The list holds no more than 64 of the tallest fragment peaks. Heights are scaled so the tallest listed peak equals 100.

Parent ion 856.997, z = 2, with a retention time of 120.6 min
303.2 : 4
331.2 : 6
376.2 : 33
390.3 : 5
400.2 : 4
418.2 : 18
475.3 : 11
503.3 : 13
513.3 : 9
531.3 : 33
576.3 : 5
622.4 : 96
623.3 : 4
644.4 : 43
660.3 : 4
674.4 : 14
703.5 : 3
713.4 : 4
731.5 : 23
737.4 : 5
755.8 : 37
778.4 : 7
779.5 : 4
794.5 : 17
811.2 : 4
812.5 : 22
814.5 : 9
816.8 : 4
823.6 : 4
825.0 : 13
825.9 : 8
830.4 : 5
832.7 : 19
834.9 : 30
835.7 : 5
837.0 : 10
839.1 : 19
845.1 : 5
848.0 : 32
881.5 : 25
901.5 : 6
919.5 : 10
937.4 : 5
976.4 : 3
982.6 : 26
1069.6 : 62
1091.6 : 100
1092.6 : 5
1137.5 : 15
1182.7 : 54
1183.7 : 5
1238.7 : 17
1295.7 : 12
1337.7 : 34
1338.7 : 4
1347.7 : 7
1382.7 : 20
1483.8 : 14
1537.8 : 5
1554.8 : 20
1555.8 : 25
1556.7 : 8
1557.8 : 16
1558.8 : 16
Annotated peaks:
| m/z | ion |
|---|---|
| 376.2 | y(1) +K(+229.16) |
| 475.3 | y(2) +V |
| 622.4 | y(3) +F |
| 737.4 | y(4) +D |
| 794.5 | y(5) +G |
| 881.5 | y(6) +S |
| 982.6 | y(7) +T |
| 1069.6 | y(8) +S |
| 1182.7 | y(9) +L |
| 1295.7 | y(10) +I |
| 1382.7 | y(11) +S |
| 331.2 | b(1) +(+229.16)-T |
| 418.2 | b(2) +S |
| 531.3 | b(3) +I |
| 644.4 | b(4) +L |
| 731.5 | b(5) +S |
| 919.5 | b(7) +TS |
| 976.4 | b(8) +G |
| 1091.6 | b(9) +D |
| 1238.7 | b(10) +F |
| 1337.7 | b(11) +V |
| 400.2 | b(2)-H2O |
| 513.3 | b(3)-H2O |
| 713.4 | b(5)-H2O |
| 814.5 | b(6)-H2O |
| 901.5 | b(7)-H2O |
| 303.2 | a(1) |
| 390.3 | a(2) |
| 503.3 | a(3) |
| 703.5 | a(5) |
| 848.0 | p-H2O 2+ |
| 623.3 | y(3) M+1 |
| 1092.6 | b(9) M+1 |
| 1183.7 | y(9) M+1 |
| 1338.7 | b(11) M+1 |
Best candidate: (+229.16)-TSILSTSGDFVK(+229.16) [99%]
Theoretical neutral mass: 1711.9762 Da; Bond coverage: 11 of 11; Protein match: BRCA1-associated RING domain protein 1 (BARD1, Q99728); Protein's organism: Homo sapiens; Residues whose order the peaks leave open: none

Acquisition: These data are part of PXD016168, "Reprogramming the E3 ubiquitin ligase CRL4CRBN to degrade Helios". Organism: Homo sapiens. Experimental condition: run type: fraction series; strain: Jurkat; material: cells; health: T-cell acute lymphoblastic leukemia cell line; time: 4 hours; tmt channels: vehicle (DMSO) x3, ALV1 1 µM, ALV2 1 µM; fraction: 2. The sample was digested using trypsin. Measured on Orbitrap Fusion Lumos (CID). The fragment scans are low resolution (about ±0.5 m/z).